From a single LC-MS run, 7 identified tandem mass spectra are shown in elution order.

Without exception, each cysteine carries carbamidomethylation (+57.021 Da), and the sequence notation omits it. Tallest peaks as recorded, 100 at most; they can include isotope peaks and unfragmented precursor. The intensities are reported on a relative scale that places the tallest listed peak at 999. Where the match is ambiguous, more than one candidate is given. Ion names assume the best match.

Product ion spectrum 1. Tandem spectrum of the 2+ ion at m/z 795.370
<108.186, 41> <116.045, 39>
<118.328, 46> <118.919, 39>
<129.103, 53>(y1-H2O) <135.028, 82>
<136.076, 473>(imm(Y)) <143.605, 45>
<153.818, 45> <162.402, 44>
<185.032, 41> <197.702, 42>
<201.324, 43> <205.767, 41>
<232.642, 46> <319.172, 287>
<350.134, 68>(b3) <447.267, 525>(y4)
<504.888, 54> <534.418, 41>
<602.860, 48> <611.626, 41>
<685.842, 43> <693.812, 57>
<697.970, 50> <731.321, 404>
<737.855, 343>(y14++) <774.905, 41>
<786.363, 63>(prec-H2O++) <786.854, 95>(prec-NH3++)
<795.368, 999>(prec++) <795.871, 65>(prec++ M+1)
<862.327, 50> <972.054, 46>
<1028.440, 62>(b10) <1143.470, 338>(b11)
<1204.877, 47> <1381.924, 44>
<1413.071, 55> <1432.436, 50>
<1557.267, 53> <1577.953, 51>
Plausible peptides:
* DAYSSFGSRGDSRGK - 90%
Share of listed intensity explained: 60%; Backbone bonds with an ion: 4 of 14; Protein's organism: Mus musculus; Residues whose order the peaks leave open: A2-Y3, S4-G10, S12-K15

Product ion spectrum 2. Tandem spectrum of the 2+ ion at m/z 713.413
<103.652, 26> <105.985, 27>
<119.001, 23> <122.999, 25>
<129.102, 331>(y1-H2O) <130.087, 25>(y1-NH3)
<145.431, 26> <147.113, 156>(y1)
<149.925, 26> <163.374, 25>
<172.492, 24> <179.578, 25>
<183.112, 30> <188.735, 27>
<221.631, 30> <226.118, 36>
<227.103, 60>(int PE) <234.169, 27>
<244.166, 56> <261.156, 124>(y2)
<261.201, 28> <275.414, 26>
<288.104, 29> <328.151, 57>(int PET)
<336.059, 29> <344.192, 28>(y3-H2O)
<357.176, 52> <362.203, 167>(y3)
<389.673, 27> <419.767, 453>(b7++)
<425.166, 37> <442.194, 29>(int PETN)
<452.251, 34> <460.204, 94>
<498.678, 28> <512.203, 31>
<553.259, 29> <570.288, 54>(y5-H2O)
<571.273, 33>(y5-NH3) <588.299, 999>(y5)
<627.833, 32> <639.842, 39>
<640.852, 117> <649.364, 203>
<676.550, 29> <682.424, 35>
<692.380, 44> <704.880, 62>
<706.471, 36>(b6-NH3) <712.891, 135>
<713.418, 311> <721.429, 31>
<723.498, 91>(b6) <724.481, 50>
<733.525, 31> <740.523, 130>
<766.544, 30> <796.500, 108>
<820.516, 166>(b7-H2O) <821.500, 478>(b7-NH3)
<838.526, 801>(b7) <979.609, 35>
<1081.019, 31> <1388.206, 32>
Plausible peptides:
* RRVVIVDPETNK - 90%
Share of listed intensity explained: 63%; Backbone bonds with an ion: 5 of 11; Protein's organism: Mus musculus; Residues whose order the peaks leave open: R1-V6, P8-E9

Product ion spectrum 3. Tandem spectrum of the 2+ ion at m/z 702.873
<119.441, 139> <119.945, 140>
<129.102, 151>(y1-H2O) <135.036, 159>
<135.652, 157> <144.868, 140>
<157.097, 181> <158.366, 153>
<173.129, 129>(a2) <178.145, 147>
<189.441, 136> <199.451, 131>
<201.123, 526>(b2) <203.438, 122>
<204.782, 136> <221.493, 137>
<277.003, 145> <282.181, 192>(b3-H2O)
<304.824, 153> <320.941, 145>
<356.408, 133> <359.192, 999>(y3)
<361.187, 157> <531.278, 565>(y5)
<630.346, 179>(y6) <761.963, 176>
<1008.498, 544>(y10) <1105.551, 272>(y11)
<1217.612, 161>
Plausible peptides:
* LSVPSGFSVTAPDK - 90%
Share of listed intensity explained: 55%; Backbone bonds with an ion: 6 of 13; Protein's organism: Mus musculus; Residues whose order the peaks leave open: L1-S2, S5-S8, T10-A11, P12-K14

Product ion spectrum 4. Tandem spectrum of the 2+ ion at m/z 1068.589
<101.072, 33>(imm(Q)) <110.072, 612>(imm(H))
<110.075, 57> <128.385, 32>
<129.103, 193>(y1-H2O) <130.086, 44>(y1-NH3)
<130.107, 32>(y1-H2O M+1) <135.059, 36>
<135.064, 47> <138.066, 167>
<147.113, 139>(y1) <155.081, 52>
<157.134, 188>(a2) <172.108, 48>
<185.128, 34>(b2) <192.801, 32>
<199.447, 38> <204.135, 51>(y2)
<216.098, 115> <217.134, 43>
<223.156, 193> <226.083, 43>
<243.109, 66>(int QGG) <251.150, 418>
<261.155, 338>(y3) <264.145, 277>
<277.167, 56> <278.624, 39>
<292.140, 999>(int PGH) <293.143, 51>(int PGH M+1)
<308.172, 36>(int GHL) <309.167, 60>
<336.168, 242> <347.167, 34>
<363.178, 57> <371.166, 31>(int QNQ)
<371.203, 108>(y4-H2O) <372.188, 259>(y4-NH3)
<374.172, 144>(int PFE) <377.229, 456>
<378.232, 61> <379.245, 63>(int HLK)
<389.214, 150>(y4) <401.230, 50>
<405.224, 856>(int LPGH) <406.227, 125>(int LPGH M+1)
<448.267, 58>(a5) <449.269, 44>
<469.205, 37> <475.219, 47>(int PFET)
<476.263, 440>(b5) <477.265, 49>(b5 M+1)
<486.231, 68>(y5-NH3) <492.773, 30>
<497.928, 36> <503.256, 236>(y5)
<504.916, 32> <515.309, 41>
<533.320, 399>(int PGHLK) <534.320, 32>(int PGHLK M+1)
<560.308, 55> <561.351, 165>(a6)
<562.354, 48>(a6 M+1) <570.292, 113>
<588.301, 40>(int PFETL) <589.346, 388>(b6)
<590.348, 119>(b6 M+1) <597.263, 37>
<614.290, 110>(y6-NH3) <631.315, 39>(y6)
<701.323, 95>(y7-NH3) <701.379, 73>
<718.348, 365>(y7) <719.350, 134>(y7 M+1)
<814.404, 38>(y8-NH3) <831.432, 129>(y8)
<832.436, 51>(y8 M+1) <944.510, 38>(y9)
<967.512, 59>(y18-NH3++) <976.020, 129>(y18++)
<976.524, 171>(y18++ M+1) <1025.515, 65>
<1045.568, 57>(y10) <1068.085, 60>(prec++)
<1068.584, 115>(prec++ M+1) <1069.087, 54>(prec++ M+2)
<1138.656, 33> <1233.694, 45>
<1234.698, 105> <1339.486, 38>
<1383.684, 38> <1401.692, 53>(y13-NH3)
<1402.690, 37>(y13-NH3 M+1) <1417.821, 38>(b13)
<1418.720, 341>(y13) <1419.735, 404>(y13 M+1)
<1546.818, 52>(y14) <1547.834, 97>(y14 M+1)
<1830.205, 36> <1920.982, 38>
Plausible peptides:
* ALPGHLKPFETLLSQNQGGK as its M+1 isotope - 90%
Share of listed intensity explained: 72%; Backbone bonds with an ion: 14 of 19; Residues whose order the peaks leave open: A1-L2, P3-H5, P8-E10

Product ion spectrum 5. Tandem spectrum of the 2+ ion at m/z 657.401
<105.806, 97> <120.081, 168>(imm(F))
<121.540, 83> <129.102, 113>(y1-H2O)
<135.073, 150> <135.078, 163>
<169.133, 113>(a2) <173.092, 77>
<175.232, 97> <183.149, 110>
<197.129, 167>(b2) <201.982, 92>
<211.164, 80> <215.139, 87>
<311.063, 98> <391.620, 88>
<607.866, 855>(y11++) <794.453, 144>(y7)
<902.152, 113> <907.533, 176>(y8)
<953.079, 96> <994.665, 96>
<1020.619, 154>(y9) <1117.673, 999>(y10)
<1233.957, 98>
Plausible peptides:
* VPPLIASFVRSK - 90%
Share of listed intensity explained: 64%; Backbone bonds with an ion: 5 of 11; Protein's organism: Mus musculus; Residues whose order the peaks leave open: A6-K12

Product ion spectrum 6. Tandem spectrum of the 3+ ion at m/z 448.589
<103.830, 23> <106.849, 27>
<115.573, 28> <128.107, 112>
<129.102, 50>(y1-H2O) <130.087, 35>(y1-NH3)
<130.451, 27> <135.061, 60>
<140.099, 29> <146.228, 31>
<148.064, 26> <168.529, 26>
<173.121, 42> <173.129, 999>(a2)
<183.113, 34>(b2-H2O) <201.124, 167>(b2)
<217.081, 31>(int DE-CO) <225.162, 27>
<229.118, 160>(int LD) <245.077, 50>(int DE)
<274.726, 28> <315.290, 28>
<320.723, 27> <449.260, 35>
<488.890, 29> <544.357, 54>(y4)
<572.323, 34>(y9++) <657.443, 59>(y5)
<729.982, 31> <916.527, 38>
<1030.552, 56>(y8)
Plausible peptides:
* SILDEELQRLK - 90%
Share of listed intensity explained: 72%; Backbone bonds with an ion: 4 of 10; Protein's organism: Mus musculus; Residues whose order the peaks leave open: S1-I2, D4-E6, Q8-K11

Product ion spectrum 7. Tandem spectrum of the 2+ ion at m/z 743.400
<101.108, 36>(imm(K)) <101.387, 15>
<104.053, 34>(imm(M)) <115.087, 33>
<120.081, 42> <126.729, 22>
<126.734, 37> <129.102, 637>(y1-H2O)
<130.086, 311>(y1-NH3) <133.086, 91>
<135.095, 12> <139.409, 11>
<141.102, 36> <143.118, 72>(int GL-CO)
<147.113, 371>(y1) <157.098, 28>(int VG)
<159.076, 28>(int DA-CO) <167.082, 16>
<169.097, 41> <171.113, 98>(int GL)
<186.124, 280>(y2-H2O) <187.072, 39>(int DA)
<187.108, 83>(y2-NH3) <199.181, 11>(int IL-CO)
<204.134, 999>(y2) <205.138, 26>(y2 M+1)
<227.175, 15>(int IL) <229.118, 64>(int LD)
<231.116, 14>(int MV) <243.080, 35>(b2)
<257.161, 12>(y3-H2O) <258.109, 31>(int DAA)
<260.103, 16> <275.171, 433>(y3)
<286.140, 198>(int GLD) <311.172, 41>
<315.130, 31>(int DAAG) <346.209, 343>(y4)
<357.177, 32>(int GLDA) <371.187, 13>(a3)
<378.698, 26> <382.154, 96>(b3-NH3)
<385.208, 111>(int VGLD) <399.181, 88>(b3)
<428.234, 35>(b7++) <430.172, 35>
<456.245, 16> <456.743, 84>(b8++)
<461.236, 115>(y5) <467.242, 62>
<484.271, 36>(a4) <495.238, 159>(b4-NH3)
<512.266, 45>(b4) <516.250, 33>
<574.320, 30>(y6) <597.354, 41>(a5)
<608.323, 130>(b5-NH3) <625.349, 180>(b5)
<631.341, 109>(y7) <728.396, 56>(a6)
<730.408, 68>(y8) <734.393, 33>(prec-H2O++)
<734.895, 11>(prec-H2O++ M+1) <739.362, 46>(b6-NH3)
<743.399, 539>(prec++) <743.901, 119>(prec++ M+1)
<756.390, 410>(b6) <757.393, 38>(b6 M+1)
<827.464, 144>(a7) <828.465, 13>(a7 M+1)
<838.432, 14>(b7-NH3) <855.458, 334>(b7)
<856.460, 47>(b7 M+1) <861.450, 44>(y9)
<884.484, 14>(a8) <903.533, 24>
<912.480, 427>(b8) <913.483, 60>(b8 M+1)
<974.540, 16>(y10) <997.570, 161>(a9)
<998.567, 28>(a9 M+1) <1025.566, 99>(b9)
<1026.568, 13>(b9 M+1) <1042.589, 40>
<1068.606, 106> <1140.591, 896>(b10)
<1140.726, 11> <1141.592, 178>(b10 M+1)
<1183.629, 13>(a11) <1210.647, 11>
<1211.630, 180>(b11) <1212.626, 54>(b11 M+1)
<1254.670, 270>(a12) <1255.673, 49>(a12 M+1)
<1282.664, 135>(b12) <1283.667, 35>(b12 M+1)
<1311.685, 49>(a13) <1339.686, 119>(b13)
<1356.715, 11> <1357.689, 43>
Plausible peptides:
* [Gln->pyro-Glu]-QMRILMVGLDAAGK - 99%
Share of listed intensity explained: 93%; Backbone bonds with an ion: 12 of 13; Residues whose order the peaks leave open: Q1-M2

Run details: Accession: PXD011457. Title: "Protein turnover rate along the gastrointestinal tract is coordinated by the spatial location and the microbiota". The sample derives from Mus musculus. Sample details: fraction: SAX fraction pH 11. The enzyme used for digestion was trypsin. How were the ions fragmented? By HCD.